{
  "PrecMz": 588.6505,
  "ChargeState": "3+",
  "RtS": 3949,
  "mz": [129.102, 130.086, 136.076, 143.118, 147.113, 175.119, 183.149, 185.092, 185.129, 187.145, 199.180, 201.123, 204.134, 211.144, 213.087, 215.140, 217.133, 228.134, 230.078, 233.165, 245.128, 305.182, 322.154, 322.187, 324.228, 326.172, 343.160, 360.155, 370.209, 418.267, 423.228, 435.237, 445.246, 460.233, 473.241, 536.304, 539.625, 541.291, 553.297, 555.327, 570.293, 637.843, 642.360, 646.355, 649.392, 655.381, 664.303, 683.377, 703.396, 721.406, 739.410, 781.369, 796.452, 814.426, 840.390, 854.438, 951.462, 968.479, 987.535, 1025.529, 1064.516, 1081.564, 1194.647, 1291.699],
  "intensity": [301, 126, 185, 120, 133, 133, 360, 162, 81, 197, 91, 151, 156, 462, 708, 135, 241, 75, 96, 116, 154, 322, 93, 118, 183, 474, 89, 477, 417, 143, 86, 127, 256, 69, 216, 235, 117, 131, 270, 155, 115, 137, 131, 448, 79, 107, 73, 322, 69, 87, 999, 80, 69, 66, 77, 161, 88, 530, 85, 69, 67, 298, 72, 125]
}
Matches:
1) FPDLPLINDPSHITGK (98%)
Mods: none
Mass error: +2.4 ppm
Backbone bonds with an ion: 15 of 15
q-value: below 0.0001
Stretches of unproven order: none
Explained peaks:
| m/z | ion |
|---|---|
| 129.10 | y1-H2O |
| 130.09 | y1-NH3 |
| 147.11 | y1 |
| 183.15 | LP-CO internal |
| 185.09 | PS internal |
| 187.15 | IT-CO internal |
| 201.12 | y4-NH3 2+ |
| 204.13 | y2 |
| 211.14 | LP internal |
| 213.09 | PD internal |
| 215.14 | IT internal |
| 217.13 | a2 |
| 228.13 | IN internal |
| 230.08 | ND internal |
| 245.13 | b2 |
| 305.18 | y3 |
| 322.15 | PSH internal |
| 324.23 | LPL internal |
| 326.17 | PDL internal |
| 343.16 | IND internal |
| 360.16 | b3 |
| 370.21 | y7 2+ |
| 418.27 | y4 |
| 435.24 | PSHI internal |
| 445.25 | a4 |
| 473.24 | b4 |
| 539.63 | y15 3+ |
| 541.29 | y10 2+ |
| 553.30 | PLIND internal |
| 555.33 | y5 |
| 570.29 | b5 |
| 637.84 | y12-NH3 2+ |
| 642.36 | y6 |
| 646.36 | y12 2+ |
| 649.39 | PDLPLI internal |
| 655.38 | a6 |
| 683.38 | b6 |
| 721.41 | y7-H2O |
| 739.41 | y7 |
| 854.44 | y8 |
| 951.46 | y9-NH3 |
| 968.48 | y9 |
| 1025.53 | b9 |
| 1081.56 | y10 |
| 1194.65 | y11 |
| 1291.70 | y12 |

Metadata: The sample was taken from Maribacter sp. MAR_2009_72. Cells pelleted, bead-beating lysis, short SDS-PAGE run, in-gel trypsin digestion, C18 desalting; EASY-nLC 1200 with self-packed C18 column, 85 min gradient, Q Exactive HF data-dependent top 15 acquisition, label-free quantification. Sample details: strain: MAR_2009_72 (DSM 29384); material: cells; medium: HaHa_100V with 0.3 g/L casamino acids; treatment: galactose; dose: 2 g/L; time: harvest at OD600 0.25. Protease for the digest: trypsin. Precursors were fragmented using HCD; instrument: Q Exactive HF.